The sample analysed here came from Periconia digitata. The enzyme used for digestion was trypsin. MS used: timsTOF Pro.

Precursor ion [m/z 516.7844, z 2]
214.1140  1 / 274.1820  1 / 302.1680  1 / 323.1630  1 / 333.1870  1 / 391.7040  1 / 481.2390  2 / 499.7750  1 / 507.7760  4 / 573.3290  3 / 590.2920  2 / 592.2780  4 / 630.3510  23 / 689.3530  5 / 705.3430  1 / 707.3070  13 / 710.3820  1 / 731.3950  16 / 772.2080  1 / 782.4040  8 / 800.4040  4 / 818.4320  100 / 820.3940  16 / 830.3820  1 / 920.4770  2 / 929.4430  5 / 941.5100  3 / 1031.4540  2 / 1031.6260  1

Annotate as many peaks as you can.
274.1820 → y2+
573.3290 → y5+
731.3950 → y7+
818.4320 → y8+
302.1680 → b3+
630.3510 → b7+
800.4040 → y8-H2O+
507.7760 → parent-H2O++

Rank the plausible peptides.
TISTGGIEVR 99%

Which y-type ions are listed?
y2, y5, y7 and y8.

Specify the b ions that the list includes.
b3 and b7.

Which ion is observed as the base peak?
Ion: y8+. m/z: 818.4320. Corresponds to the last 8 residues (STGGIEVR), charge 1+.

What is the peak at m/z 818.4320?
m/z 818.4320 represents y8+, namely the last 8 residues (STGGIEVR), charge 1+.